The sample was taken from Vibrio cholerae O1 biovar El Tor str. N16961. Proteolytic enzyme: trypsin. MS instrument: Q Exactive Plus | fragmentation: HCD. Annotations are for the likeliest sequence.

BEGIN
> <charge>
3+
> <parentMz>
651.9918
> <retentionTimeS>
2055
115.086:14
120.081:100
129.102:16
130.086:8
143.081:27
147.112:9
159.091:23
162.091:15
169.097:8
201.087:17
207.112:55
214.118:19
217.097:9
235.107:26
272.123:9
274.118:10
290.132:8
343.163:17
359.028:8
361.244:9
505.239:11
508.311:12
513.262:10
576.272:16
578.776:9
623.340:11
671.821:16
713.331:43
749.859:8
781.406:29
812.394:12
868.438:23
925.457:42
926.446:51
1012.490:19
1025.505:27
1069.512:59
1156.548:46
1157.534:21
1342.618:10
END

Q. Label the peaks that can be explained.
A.
505.239	y5
576.272	y6
713.331	y7
812.394	y8
926.446	y9
1025.505	y10
1156.548	y11
578.776	y11++
1342.618	y12
671.821	y12++
749.859	y14++
143.081	b2
214.118	b3
343.163	b4
513.262	b6
115.086	a2
201.087	internal AE
272.123	internal AAE
159.091	imm(W)

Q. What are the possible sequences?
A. AAAELGVWMVNVHASGGER
Confidence: 0.99
Not ruled out: none